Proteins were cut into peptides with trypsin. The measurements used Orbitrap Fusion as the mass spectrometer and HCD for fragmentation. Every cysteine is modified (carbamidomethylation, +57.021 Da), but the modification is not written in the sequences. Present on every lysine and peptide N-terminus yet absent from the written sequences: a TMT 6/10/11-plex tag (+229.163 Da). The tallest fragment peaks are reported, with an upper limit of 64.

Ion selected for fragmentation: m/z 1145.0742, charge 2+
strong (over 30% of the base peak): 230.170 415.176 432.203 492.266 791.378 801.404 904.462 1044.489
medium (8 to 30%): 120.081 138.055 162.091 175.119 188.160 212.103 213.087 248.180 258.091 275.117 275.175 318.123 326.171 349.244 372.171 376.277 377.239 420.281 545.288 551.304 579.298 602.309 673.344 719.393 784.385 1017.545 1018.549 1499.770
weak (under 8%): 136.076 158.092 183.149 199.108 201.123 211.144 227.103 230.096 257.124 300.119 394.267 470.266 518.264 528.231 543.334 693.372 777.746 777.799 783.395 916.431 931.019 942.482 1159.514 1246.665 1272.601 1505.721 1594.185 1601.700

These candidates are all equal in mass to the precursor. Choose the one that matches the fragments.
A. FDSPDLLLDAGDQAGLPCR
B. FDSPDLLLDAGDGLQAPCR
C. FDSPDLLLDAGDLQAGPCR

Option A: FDSPDLLLDAGDQAGLPCR.

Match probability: 99%
Matched peaks: 175.119 y1+, 432.203 y3+, 545.288 y4+, 602.309 y5+, 673.344 y6+, 801.404 y7+, 916.431 y8+, 1044.489 y10+, 1159.514 y11+, 1272.601 y12+, 377.239 b1+, 492.266 b2+, 579.298 b3+, 791.378 b5+, 904.462 b6+, 1017.545 b7+, 158.092 y1-NH3+, 318.123 y2-NH3+, 415.176 y3-NH3+, 784.385 y7-NH3+, 349.244 a1+, 551.304 a3+, 183.149 int. LP-CO, 211.144 int. LP, 213.087 int. PD, 230.096 int. PC-CO, 257.124 int. QAG, 258.091 int. PC, 300.119 int. DSP, 326.171 int. PDL, 120.081 imm. F, 230.170 cleaved tag, 1018.549 b7+ iso1